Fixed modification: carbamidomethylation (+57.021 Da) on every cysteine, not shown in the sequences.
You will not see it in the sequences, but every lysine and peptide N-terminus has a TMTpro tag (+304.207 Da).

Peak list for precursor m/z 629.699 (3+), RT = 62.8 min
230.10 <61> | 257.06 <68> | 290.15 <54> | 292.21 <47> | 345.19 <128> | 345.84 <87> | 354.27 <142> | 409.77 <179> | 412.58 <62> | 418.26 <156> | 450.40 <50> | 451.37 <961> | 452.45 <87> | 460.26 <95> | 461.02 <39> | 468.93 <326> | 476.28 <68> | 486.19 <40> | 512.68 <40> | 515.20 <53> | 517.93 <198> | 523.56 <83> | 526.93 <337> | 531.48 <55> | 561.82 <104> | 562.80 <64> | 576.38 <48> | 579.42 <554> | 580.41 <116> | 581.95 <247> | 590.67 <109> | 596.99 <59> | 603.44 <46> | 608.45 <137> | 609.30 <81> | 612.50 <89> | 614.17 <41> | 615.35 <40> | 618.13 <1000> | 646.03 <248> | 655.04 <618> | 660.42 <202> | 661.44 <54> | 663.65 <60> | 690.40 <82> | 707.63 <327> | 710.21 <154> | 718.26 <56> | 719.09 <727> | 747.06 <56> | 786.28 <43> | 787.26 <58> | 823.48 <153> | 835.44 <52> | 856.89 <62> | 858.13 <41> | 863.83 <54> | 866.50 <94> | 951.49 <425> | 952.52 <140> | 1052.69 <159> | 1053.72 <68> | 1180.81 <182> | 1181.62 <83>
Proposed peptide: ILEYQTQQQK
Probability correct: 99%
Formula: C72[13C]14H141N17[15N]4O25
Monoisotopic mass: 1886.0759 Da
Intensity explained: 68%
Backbone bonds with an ion: 9 of 9
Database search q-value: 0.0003
Neutral mass: 1886.075 Da
Labelled peaks:
ion	m/z
y3^2+	354.27
b1	418.26
y1	451.37
y1 isotope	452.45
y5^2+	468.93
b5^2+	476.28
b6-H2O^2+	517.93
b6^2+	526.93
b2	531.48
y2	579.42
y2 isotope	580.41
b7-H2O^2+	581.95
b7^2+	590.67
b8-H2O^2+	646.03
b8^2+	655.04
b3	660.42
b3 isotope	661.44
y3-NH3	690.40
y3	707.63
b9-H2O^2+	710.21
b9^2+	719.09
b4	823.48
y4	835.44
b5	951.49
b5 isotope	952.52
b6	1052.69
b6 isotope	1053.72
b7	1180.81
b7 isotope	1181.62

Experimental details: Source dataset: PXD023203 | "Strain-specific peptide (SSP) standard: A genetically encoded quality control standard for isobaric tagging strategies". The material is from Mus musculus. A TMTpro 16-plex reference sample built from liver proteomes of eight genetically divergent mouse strains serves as a standard to measure reporter-ion interference, using peptides carrying strain-specific missense variants. The same mixed standard was injected in triplicate with three acquisition methods (high-resolution MS2, SPS-MS3, real-time-search MS3), each with and without FAIMS ion mobility. Conditions of this sample: material: liver; mixed channels: liver from 8 mouse strains (129S1/SvImJ, A/J, C57BL/6J, CAST/EiJ, NOD/ShiLtJ, NZO/HlLtJ, PWK/PhJ, WSB/EiJ). Digest: trypsin. The measurements used Orbitrap Eclipse as the mass spectrometer and CID for fragmentation. Fragment tolerance: 0.5 m/z.